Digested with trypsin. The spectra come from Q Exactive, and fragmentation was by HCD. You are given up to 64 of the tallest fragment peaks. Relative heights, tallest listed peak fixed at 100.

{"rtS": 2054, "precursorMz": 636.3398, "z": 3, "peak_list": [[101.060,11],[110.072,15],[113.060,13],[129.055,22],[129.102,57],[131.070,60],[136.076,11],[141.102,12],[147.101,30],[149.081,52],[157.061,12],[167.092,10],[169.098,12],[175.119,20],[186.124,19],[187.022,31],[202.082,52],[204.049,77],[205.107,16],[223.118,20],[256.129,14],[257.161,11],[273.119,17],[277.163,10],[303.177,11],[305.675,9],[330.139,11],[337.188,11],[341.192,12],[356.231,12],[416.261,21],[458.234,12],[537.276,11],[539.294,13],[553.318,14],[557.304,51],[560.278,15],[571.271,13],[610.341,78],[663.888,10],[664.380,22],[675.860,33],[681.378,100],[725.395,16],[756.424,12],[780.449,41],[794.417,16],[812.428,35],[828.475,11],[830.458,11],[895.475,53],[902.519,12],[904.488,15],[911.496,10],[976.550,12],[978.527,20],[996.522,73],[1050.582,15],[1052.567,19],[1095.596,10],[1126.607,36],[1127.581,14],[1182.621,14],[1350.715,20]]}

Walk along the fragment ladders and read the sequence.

The precursor sits at m/z 636.3398 with charge 3+, so the neutral mass is 1905.998 Da.

y ladder as read from the C-terminus, with water plus a proton (19.018) as the base:
y1 175.119: +156.101 = R
y2 303.177: +128.058 = Q
y3 416.261: +113.084 = L/I
y4 553.318: +137.057 = H
y5 610.341: +57.023 = G
y6 681.378: +71.037 = A
y7 780.449: +99.071 = V
y8 895.475: +115.026 = D
y9 996.522: +101.047 = T
y10 1095.596: +99.074 = V
y11 1182.621: +87.025 = S
y13 1350.715: +168.094 = a gap, perhaps A + P
Taking the last y ion from MH+ leaves 556.29 = a gap that this step does not resolve

With a proton (1.007) as the starting point, the b ladder from the N-terminus reads:
b2 202.082: +201.075 = a gap, perhaps N + S
b3 273.119: +71.037 = A
b4 330.139: +57.020 = G
b5 458.234: +128.095 = K
b6 557.304: +99.070 = V
b8 725.395: +168.091 = a gap, perhaps A + P
b9 812.428: +87.033 = S
b10 911.496: +99.068 = V

Result: (201.075 Da)AGKV(168.091 Da)SVTDVAGHLQR, incomplete where a mass is shown. Leu and Ile weigh the same, so both are written L.

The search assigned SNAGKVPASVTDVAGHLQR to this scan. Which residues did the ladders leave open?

Gap 201.075 -> SN (201.075)
Gap 168.091 -> PA (168.090)
The whole peptide comes to 1906.002 Da, against 1905.998 measured.

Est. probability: 0.99
Peak labels: imm H = 110.072, internal PA-CO = 141.102, internal PA = 169.098, y1 = 175.119, internal GK = 186.124, b2 = 202.082, internal PAS = 256.129, internal AGK = 257.161, b3 = 273.119, y4++ = 277.163, y2 = 303.177, y5++ = 305.675, b4 = 330.139, y6++ = 341.192, internal AGKV = 356.231, y3 = 416.261, b5 = 458.234, b6-H2O = 539.294, y4 = 553.318, b6 = 557.304, internal PASVTD = 571.271, y5 = 610.341, y13++ = 675.860, y6 = 681.378, b8 = 725.395, y7 = 780.449, b9-H2O = 794.417, b9 = 812.428, y8 = 895.475, b10 = 911.496, y9 = 996.522, y10 = 1095.596, y11 = 1182.621, y13 = 1350.715